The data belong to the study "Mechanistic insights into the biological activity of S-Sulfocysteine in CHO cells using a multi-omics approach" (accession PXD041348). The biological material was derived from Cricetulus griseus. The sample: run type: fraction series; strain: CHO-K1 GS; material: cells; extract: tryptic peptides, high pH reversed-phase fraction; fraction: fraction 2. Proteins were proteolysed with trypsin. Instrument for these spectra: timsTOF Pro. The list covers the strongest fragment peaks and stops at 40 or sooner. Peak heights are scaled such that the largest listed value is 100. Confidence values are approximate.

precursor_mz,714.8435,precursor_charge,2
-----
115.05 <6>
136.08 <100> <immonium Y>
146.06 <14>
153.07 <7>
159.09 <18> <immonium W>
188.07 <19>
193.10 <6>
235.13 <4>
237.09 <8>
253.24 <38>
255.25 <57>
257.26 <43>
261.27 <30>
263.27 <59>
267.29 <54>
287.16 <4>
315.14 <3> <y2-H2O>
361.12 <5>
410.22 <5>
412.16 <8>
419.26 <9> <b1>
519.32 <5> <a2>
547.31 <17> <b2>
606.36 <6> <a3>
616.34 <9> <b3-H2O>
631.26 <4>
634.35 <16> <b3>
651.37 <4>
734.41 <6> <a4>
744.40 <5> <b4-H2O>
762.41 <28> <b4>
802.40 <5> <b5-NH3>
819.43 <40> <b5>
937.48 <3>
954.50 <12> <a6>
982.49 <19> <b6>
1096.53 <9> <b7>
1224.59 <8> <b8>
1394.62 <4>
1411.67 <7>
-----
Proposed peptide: [+304.2071]-NQSQGYNQW
P(correct): 99%
Competing matches: none found
Modified residues: a TMTpro tag on the N-terminus
Theoretical neutral mass: 1427.6754 Da
Mass error: -2.1 ppm
Matched intensity: 45%
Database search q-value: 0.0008
Measured neutral mass: 1427.672 Da